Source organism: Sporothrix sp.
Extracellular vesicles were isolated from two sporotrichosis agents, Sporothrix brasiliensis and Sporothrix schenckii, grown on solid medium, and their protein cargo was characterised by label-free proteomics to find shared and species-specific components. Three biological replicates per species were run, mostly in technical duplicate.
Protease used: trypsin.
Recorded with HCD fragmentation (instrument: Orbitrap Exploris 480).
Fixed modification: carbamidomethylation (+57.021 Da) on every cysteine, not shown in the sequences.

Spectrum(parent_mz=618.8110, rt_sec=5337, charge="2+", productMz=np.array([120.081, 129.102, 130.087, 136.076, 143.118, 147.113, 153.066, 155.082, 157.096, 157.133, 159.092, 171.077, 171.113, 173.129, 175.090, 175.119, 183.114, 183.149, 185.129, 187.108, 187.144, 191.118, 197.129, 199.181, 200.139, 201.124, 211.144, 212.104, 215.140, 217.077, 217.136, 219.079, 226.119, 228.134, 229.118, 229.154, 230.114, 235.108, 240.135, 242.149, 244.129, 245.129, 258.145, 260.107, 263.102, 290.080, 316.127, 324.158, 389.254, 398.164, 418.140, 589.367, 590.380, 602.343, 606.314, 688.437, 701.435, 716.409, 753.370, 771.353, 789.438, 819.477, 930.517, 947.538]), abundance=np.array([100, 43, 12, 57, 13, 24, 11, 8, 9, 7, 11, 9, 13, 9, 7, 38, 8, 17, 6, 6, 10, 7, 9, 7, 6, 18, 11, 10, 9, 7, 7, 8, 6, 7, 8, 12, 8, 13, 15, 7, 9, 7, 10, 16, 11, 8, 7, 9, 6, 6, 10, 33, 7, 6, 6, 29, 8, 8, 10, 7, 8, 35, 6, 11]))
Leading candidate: (+43.01)-DMQMVSLTLR (confidence 85%)
Mods: carbamylation on the N-terminus
Formula: C50H89N15O17S2
Calculated mass: 1235.6002 Da
Precursor error: +5.8 ppm
Cleavages seen: 6 of 9
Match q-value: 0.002
Precursor neutral mass: 1235.607 Da
Order taken from the database: D1-M2, S6-L7, T8-L9
What each peak is: 175.119 y1, 290.080 b2, 389.254 y3, 418.140 b3, 589.367 y5, 688.437 y6, 819.477 y7, 930.517 y8-NH3, 947.538 y8